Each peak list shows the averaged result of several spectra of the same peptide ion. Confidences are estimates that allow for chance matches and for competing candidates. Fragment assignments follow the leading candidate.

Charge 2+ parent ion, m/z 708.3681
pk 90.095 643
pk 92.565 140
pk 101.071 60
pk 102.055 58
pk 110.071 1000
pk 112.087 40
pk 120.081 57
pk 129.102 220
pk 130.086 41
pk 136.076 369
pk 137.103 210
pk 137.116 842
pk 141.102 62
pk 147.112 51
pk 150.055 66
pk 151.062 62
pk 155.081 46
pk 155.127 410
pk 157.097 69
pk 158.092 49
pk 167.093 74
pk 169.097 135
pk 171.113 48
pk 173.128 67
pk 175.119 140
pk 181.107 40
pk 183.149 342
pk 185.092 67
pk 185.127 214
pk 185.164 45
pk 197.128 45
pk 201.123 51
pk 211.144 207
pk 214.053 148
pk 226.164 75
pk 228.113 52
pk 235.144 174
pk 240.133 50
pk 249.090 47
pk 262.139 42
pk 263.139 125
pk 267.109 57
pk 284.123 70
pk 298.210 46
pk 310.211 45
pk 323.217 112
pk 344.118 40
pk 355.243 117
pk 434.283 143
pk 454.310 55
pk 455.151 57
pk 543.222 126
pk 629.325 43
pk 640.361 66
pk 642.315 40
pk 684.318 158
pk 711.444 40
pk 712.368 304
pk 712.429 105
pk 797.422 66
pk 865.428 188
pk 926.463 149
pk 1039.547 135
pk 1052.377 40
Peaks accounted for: 155.127 (y1), 355.243 (y3), 454.310 (y4), 797.422 (y8), 926.463 (y9), 1039.547 (y10), 249.090 (b2), 137.116 (y1-H2O), 185.092 (b2-CH4SO), 102.055 (imm. E)
Matches:
1. TM[+15.9949]KLEGGNDVSLK[+8.0142]: strong
Modifications: oxidation on M2 and a heavy SILAC label on K13 | Theoretical neutral mass: 1414.7217 Da | Explained intensity: 22% | Species: Escherichia coli

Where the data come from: Organism: Escherichia coli. Fragmentation: HCD.